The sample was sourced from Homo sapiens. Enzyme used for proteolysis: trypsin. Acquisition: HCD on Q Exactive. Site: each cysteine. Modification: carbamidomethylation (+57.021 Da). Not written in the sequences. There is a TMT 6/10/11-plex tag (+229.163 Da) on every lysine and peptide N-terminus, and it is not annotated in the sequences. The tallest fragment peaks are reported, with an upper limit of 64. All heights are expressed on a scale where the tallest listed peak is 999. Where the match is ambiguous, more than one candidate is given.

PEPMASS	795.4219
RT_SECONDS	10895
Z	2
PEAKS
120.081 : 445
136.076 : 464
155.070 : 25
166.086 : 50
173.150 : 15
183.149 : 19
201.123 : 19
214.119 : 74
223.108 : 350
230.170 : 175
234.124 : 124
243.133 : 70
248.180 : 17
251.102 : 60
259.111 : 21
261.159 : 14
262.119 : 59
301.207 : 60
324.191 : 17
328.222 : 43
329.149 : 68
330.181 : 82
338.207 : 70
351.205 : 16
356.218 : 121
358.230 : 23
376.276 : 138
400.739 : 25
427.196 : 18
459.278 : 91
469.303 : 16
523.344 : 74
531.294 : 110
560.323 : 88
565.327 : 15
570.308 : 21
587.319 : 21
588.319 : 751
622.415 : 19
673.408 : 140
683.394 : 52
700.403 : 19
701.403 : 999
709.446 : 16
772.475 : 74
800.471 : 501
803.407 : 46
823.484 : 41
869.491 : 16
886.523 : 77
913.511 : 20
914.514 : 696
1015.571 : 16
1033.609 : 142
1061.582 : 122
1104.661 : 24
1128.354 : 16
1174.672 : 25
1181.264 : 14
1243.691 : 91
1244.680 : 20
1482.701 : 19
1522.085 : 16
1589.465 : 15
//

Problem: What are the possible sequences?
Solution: AGTELVNFLSYF
Posterior probability: 0.99

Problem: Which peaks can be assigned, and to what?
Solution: b_5 (701.403), b_4 (588.319), b_7 (914.514), b_6 (800.471), imm(Y) (136.076), imm(F) (120.081), int(SY-CO) (223.108), tag ion (230.170), a_5 (673.408), int(NF-CO) (234.124), b_8 (1061.582), b_10-H2O (1243.691), b_3 (459.278), a_4 (560.323), a_7 (886.523), int(VN) (214.119), a_6 (772.475), int(EL) (243.133), y_2 (329.149), b_1 (301.207), int(SY) (251.102), int(NF) (262.119), b_5-H2O (683.394), y_1 (166.086), b_9 (1174.672), b_2 (358.230), b_4-H2O (570.308), b_10-NH3 (1244.680), int(LS) (201.123), int(FL) (261.159)